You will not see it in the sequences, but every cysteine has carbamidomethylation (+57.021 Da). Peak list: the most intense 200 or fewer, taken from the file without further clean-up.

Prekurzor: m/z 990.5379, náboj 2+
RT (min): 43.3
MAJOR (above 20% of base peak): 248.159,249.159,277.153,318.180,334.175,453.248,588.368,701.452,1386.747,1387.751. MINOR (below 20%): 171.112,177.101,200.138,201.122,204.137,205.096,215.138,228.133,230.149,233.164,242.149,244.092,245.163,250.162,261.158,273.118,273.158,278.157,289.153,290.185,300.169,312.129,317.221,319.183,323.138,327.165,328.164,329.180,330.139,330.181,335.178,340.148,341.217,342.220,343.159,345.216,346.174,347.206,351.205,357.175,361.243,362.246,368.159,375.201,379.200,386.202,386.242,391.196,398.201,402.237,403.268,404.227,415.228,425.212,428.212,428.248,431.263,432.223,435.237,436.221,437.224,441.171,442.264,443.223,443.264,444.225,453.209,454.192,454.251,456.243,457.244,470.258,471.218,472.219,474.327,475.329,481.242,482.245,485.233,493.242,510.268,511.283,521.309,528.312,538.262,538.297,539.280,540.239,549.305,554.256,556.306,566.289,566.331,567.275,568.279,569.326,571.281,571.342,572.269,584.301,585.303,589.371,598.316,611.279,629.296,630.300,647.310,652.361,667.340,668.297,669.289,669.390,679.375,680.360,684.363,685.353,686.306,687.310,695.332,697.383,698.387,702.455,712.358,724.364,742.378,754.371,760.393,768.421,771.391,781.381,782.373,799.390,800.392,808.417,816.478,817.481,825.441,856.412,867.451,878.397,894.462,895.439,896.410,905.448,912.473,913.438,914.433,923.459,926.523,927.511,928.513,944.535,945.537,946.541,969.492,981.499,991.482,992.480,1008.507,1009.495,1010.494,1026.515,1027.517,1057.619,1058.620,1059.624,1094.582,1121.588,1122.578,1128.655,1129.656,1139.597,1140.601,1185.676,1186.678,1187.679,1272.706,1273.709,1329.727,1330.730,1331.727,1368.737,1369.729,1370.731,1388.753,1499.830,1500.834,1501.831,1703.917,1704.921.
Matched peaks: 248.159 y2; 361.243 y3; 474.327 y4; 588.368 y5; 701.452 y6; 816.478 y7; 944.535 y8; 1057.619 y9; 1128.655 y10; 1185.676 y11; 1272.706 y12; 1329.727 y13; 1386.747 y14; 1499.830 y15; 1703.917 y17; 277.153 b2; 334.175 b3; 481.242 b4; 923.459 b10; 230.149 y2-H2O; 571.342 y5-NH3; 926.523 y8-H2O; 927.511 y8-NH3; 1368.737 y14-H2O; 1369.729 y14-NH3; 905.448 b10-H2O; 249.159 a2; 453.248 a4; 171.112 int. IG; 177.101 int. GF-CO; 200.138 int. IN-CO; 205.096 int. GF; 215.138 int. IT; 228.133 int. IN; 233.164 int. FI-CO; 242.149 int. IQ; 244.092 int. QD; 261.158 int. FI; 273.118 int. GSGA; 318.180 int. IGF; 329.180 int. SGAI; 341.217 int. INL; 343.159 int. DIN; 357.175 int. IQD; 375.201 int. GFIG; 428.212 int. AIQD; 431.263 int. IGFI; 442.264 int. NLIT; 456.243 int. DINL; 470.258 int. IQDI; 471.218 int. QDIN; 250.162 a2+i; 278.157 b2+i; 319.183 int. IGF+i; 335.178 b3+i; 342.220 int. INL+i; 362.246 y3+i; 443.264 int. NLIT+i; 454.251 a4+i; 457.244 int. DINL+i; 472.219 int. QDIN+i; 475.329 y4+i; 482.245 b4+i; 589.371 y5+i; 702.455 y6+i; 817.481 y7+i; 928.513 y8-NH3+i; 945.537 y8+i; 946.541 y8+2i; 1058.620 y9+i; 1059.624 y9+2i; 1129.656 y10+i; 1186.678 y11+i; 1187.679 y11+2i; 1273.709 y12+i; 1330.730 y13+i; 1331.727 y13+2i; 1370.731 y14-NH3+i; 1387.751 y14+i; 1388.753 y14+2i; 1500.834 y15+i; 1501.831 y15+2i; 1704.921 y17+i
Peptide matches:
#1 YIGFIGGSGAIQDINLITK: very strong
Modifications: none
Formula: C91H146N22O27
Calculated monoisotopic mass: 1979.0728 Da
Precursor error: -5.8 ppm
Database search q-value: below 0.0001
From protein: Esterase/lipase-like protein (Fjoh_0134, A5FNQ1)
Position in protein: 173-191
Species: Flavobacterium johnsoniae
Order not fixed by the main ion series: Y1-I2, T18-K19

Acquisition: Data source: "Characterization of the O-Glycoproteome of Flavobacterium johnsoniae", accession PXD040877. Species of origin: Flavobacterium johnsoniae UW101. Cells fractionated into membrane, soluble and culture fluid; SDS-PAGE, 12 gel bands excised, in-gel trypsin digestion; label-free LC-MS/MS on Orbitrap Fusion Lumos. Conditions of this sample: strain: UW101; material: soluble fraction; extract: SDS-PAGE gel bands, trypsin digest. Proteins were digested with trypsin. The spectra were recorded on Orbitrap Fusion Lumos.